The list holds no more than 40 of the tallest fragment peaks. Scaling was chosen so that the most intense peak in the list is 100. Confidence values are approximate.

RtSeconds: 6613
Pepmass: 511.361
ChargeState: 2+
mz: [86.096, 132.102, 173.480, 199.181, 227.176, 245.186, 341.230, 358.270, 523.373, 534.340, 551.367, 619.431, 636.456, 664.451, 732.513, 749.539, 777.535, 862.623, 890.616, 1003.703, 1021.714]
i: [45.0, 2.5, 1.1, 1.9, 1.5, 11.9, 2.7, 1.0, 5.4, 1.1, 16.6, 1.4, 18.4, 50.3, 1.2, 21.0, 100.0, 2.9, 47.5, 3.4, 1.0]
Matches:
#1 ALRPLLLLL [0.50]
#2 RALPLLLLL [0.40]
The fragments do not clearly separate these candidates.
Ions assigned for the first candidate: 777.54: b7 | 664.45: b6 | 890.62: b8 | 86.10: imm. L/I | 749.54: a7 | 636.46: a6 | 551.37: b5 | 245.19: y2 | 523.37: a5 | 862.62: a8 | 341.23: b3 | 132.10: y1 | 227.18: y2-H2O | 534.34: b5-NH3 | 1021.71: p | 358.27: y3

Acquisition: Taxon: Homo sapiens. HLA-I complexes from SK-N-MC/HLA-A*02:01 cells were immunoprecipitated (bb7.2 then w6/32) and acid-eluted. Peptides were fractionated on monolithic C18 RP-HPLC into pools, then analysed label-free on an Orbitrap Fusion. Recorded for this sample: run type: fraction series; strain: SK-N-MC expressing HLA-A*02:01; material: cells; health: Ewing sarcoma; treatment: untreated; extract: HLA class I peptides (bb7.2 immunoprecipitation); fraction: 8. The analysis was done without digesting the sample with a protease. Acquisition instrument: Orbitrap Fusion.